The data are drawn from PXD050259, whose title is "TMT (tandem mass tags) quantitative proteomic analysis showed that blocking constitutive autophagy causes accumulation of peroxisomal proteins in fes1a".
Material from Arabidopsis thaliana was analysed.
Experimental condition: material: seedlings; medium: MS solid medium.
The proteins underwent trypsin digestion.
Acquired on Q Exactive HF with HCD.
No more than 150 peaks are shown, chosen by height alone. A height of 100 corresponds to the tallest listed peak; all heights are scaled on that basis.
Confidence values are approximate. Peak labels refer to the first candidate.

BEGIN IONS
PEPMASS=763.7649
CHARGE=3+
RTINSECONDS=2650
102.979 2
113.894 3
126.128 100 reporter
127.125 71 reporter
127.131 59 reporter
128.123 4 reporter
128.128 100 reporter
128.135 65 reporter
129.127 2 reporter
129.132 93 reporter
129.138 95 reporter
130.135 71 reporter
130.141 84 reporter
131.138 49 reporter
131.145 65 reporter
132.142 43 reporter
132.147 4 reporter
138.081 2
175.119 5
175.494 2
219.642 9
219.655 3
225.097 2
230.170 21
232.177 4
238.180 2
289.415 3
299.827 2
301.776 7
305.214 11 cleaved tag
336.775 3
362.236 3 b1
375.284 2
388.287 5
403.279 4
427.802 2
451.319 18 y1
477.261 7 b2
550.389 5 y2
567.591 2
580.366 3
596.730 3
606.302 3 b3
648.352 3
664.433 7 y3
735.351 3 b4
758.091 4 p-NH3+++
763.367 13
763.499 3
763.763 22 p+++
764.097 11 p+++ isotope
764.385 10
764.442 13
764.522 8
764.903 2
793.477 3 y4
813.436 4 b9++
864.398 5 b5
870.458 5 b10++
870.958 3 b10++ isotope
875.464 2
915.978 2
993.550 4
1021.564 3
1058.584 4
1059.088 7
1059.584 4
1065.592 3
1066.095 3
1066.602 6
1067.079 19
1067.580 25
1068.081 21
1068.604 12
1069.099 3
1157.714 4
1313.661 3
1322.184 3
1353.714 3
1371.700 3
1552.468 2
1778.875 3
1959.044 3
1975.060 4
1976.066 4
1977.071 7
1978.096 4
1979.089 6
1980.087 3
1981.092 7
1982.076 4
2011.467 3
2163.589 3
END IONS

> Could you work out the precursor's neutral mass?
Computed: 2288.273 Da. Method: (m/z − 1.00728) × 3.

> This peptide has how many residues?
Length: 12 residues.

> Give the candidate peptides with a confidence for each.
* (tmtpro)-GDEEELSK(tmtpro)ENVK(tmtpro) - 0.99

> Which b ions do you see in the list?
b1, b2, b3, b4, b5, b9 and b10.

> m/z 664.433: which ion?
What appears at m/z 664.433 is y3, namely the last 3 residues (NVK), charge 1+.